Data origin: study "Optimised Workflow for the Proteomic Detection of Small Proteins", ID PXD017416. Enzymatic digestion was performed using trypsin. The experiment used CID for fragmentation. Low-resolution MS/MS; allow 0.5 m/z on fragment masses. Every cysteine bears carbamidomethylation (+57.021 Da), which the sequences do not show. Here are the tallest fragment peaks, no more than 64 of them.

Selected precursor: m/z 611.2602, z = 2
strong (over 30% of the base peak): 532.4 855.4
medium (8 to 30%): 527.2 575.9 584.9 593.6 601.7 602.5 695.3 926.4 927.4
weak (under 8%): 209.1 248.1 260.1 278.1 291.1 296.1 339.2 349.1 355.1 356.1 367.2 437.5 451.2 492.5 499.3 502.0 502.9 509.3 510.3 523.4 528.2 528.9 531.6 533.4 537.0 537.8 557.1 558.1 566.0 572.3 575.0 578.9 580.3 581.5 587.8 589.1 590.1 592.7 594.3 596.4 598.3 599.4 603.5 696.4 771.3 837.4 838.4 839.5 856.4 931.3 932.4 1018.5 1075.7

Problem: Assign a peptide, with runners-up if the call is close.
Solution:
1. ASHACPFCSGK (very high, 99%)

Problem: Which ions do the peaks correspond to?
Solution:
mz,ion
278.1,b3-H2O
296.1,b3
339.2,a4
367.2,b4
451.2,y4
499.3,a5
527.2,b5
528.2,b5 isotope
532.4,y9++
575.9,y10++
580.3,y5-H2O
596.4,a6
598.3,y5
599.4,y5 isotope
602.5,prec-H2O++
695.3,y6
696.4,y6 isotope
771.3,b7
838.4,y7-NH3
839.5,y7-NH3 isotope
855.4,y7
856.4,y7 isotope
926.4,y8
927.4,y8 isotope
931.3,b8
932.4,b8 isotope

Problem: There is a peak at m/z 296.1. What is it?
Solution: m/z: 296.1 | Ion: b3 | Description: the first 3 residues (ASH), charge 1+

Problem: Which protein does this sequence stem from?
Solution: Uncharacterized protein YuiA (yuiA, O32110), residues 8 to 18.

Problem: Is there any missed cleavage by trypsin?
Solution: It has none.

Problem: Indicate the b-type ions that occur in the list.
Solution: b3, b4, b5, b7 and b8.